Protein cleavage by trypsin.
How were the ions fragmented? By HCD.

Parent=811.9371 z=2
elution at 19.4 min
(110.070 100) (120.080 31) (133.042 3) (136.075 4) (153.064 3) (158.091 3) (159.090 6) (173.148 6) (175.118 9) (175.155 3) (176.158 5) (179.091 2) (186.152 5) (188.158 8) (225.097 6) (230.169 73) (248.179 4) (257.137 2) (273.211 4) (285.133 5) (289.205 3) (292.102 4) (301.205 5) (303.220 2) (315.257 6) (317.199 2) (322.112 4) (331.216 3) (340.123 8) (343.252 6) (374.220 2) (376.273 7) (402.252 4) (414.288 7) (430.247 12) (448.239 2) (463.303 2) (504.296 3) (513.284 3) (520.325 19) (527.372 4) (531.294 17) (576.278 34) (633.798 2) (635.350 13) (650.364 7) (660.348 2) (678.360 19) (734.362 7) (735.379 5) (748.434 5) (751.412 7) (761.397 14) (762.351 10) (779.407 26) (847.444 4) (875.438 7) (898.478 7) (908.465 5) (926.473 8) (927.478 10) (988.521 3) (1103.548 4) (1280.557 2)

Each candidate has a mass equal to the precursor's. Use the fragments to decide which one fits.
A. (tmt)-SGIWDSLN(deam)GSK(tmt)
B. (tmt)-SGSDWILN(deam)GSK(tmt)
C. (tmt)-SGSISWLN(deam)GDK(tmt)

B; (tmt)-SGSDWILN(deam)GSK(tmt). For the b and y ions, the match counts are 10 for A, 12 for B and 4 for C.

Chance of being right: 99%
Fragment annotation: 159.090 Imm-W; 230.169 whole tag; 289.205 a1; 317.199 b1; 374.220 b2; 376.273 y1; 463.303 y2; 520.325 y3; 576.278 b4; 635.350 y4; 734.362 a5; 748.434 y5; 762.351 b5; 847.444 a6; 875.438 b6; 988.521 b7; 1103.548 b8